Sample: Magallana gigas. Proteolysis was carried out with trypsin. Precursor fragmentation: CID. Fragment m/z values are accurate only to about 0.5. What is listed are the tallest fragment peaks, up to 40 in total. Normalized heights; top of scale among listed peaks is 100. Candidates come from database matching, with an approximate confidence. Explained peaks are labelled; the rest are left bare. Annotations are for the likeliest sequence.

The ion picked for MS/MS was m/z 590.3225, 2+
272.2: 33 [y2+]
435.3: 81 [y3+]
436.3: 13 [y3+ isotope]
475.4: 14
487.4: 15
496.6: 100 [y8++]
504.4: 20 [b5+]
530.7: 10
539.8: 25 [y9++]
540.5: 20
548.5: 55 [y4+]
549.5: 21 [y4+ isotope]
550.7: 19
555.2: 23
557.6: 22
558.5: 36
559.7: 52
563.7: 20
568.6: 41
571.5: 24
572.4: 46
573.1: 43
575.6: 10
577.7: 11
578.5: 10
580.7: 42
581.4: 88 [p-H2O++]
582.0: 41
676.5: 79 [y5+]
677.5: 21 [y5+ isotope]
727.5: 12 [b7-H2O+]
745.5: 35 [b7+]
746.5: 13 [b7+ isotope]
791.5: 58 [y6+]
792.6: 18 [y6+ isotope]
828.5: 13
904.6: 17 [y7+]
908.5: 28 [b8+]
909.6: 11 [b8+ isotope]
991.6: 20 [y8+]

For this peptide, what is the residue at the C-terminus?
R, arginine.

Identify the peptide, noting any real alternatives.
TSSLDKLYPR
Certainty: 99%